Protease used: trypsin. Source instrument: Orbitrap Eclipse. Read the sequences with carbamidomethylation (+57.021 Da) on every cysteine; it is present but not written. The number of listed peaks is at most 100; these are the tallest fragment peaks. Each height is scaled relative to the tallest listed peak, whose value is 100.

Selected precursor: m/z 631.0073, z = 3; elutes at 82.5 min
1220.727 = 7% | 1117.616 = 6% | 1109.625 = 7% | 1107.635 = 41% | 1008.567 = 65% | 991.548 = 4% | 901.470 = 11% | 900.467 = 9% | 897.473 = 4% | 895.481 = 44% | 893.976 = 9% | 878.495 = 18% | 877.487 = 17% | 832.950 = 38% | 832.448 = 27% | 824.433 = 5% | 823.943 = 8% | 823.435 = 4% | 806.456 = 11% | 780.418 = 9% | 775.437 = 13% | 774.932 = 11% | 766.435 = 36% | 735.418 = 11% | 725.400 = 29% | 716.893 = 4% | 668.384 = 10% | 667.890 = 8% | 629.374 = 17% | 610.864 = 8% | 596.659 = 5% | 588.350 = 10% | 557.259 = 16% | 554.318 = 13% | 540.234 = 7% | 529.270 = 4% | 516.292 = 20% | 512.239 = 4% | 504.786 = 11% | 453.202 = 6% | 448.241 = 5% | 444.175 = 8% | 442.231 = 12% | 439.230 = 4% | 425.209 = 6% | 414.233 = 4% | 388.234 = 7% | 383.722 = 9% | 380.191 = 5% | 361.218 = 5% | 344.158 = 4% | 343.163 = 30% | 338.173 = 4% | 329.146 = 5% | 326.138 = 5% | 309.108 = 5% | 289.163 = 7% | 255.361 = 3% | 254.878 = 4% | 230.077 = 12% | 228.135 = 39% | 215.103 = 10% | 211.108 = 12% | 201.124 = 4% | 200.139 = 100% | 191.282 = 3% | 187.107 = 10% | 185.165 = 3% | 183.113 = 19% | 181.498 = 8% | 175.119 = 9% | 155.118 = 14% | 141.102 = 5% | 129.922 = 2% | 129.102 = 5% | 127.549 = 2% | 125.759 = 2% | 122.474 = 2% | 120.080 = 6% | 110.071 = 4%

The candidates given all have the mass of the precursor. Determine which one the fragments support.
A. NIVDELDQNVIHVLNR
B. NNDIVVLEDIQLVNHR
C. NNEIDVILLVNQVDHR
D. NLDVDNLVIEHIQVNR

Choice D (NLDVDNLVIEHIQVNR). b and y ion matches: 6 for A, 5 for B, 1 for C and 23 for D.

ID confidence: 99%
Peaks accounted for: 175.119 (y1); 289.163 (y2); 388.234 (y3); 516.292 (y4); 629.374 (y5); 766.435 (y6); 383.722 (y6 2+); 895.481 (y7); 448.241 (y7 2+); 1008.567 (y8); 504.786 (y8 2+); 1107.635 (y9); 554.318 (y9 2+); 1220.727 (y10); 610.864 (y10 2+); 667.890 (y11 2+); 725.400 (y12 2+); 774.932 (y13 2+); 832.448 (y14 2+); 228.135 (b2); 343.163 (b3); 442.231 (b4); 557.259 (b5); 991.548 (y8-NH3); 716.893 (y12-NH3 2+); 823.435 (y14-H2O 2+); 823.943 (y14-NH3 2+); 211.108 (b2-NH3); 326.138 (b3-NH3); 425.209 (b4-NH3); 540.234 (b5-NH3); 200.139 (a2); 187.107 (internal DV-CO); 215.103 (internal DV); 230.077 (internal DN); 329.146 (internal VDN); 444.175 (internal DVDN); 110.071 (imm(H)); 775.437 (y13 2+ 13C); 832.950 (y14 2+ 13C)